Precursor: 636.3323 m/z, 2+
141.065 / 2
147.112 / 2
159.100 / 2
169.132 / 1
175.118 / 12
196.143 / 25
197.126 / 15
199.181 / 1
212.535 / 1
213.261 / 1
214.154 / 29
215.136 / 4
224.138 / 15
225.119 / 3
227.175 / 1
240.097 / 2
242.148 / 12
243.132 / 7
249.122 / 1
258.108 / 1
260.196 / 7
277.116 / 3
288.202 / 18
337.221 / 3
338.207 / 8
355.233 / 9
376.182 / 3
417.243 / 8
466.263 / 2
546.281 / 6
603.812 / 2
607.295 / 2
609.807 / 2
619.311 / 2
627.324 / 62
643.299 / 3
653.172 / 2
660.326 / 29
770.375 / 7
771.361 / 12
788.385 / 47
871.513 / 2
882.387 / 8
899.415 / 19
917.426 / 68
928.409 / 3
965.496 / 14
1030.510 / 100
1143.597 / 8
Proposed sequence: QLLEQNEELR, probability 99%
Monoisotopic mass: 1270.6517 Da | Mass error: -1.3 ppm | Bond coverage: 9 of 9 | Measured neutral mass: 1270.650 Da | Peptide ends: one end was not made by the enzyme
Explained peaks: 175.118 -> y1, 288.202 -> y2, 417.243 -> y3, 546.281 -> y4, 660.326 -> y5, 788.385 -> y6, 917.426 -> y7, 1030.510 -> y8, 1143.597 -> y9, 242.148 -> b2, 355.233 -> b3, 643.299 -> y5-NH3, 770.375 -> y6-H2O, 771.361 -> y6-NH3, 899.415 -> y7-H2O, 224.138 -> b2-H2O, 225.119 -> b2-NH3, 337.221 -> b3-H2O, 338.207 -> b3-NH3, 466.263 -> b4-H2O, 214.154 -> a2, 627.324 -> prec-H2O^2, 199.181 -> int. LL-CO, 215.136 -> int. LE-CO, 227.175 -> int. LL, 240.097 -> int. EQ-H2O, 243.132 -> int. LE, 258.108 -> int. EQ

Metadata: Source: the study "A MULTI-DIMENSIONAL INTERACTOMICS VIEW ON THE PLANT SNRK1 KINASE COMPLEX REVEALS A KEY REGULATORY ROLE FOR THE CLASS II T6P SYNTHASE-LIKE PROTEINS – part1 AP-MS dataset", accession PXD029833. Derived from Arabidopsis thaliana. Proteolysis: trypsin.